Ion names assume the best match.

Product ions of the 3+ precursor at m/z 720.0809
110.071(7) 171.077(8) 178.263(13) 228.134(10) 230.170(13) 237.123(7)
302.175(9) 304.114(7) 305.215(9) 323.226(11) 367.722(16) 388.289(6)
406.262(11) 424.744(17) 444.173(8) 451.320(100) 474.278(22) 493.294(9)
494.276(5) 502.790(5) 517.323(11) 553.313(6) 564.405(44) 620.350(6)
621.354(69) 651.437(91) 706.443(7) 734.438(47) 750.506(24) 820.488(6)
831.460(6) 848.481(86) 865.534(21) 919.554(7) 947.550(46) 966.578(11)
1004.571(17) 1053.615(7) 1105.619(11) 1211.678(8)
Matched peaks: LN internal (228.134), STD internal (304.114), intact tag (305.215), b1 (406.262), y1 (451.320), b2 (493.294), y2 (564.405), b3 (621.354), y3 (651.437), a4 (706.443), b4 (734.438), y4 (750.506), a5 (820.488), b5-NH3 (831.460), b5 (848.481), y5 (865.534), a6 (919.554), b6 (947.550), y6 (966.578), b7 (1004.571), y7 (1053.615), b8 (1105.619), y9 (1211.678)
Assignment: (+304.21)-TSQLNVGTSTDVSLK(+304.21)
Estimated confidence: firm
Next best: nothing close
Modified residues: a TMTpro tag on the N-terminus and a TMTpro tag on K15 | Calculated mass: 2157.2138 Da | Share of listed intensity explained: 79% | Taxon: Mus musculus

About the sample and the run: Organism of origin: Mus musculus. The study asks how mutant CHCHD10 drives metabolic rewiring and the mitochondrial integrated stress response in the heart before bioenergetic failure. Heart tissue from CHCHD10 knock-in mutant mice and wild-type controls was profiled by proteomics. Sample details: material: heart. Digest: trypsin. Instrument and fragmentation method: Orbitrap Fusion Lumos, HCD.